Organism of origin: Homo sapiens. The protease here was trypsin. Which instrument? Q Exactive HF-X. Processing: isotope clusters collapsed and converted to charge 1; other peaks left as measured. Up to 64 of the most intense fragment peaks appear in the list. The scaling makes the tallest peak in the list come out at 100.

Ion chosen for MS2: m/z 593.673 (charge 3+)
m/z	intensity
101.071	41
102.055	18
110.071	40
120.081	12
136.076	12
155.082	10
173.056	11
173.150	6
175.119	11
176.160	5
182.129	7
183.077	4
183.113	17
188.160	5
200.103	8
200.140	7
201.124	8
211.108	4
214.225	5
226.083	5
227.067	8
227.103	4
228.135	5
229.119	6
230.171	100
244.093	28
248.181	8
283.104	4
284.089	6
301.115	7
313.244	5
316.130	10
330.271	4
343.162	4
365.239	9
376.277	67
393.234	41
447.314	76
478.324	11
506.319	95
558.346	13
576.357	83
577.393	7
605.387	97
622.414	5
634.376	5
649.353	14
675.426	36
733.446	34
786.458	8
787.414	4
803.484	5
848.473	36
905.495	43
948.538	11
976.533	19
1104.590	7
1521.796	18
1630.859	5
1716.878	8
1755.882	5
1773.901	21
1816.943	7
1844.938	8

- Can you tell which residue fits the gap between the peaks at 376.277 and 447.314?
  That is a gap of 71.037, so it matches alanine (A) (residue mass 71.037).

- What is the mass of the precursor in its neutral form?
  1777.997 Da, calculated as (m/z − 1.00728) × 3.

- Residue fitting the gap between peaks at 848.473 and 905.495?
  Observed 57.022, residue mass 57.021, matched to glycine (G).

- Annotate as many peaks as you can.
  376.28 → y1 +K[TMT6plex]
447.31 → y2 +A
576.36 → y3 +E
675.43 → y4 +V
803.48 → y5 +Q
393.23 → b1 +[TMT6plex]-Y
506.32 → b2 +L
605.39 → b3 +V
733.45 → b4 +Q
848.47 → b5 +D
905.50 → b6 +G
976.53 → b7 +A
1104.59 → b8 +Q
558.35 → y3-H2O
786.46 → y5-NH3
365.24 → a1
478.32 → a2
577.39 → a3
948.54 → a7
173.06 → DG internal
200.10 → AQ internal
200.14 → VQ-CO internal
201.12 → VE-CO internal
211.11 → VE-H2O internal
228.14 → VQ internal
229.12 → VE internal
244.09 → QD internal
301.12 → QDG internal
343.16 → VQD internal
101.07 → imm Q
102.06 → imm E
136.08 → imm Y
230.17 → whole tag

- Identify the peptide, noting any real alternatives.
  [TMT6plex]-YLVQDGAQVEAK[TMT6plex], probability 99%

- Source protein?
  Ankyrin-3 (ANK3, Q12955), residues 484 to 495.

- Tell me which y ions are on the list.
  y1, y2, y3, y4 and y5.

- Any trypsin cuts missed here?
  Zero missed sites.

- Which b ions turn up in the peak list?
  b1, b2, b3, b4, b5, b6, b7 and b8.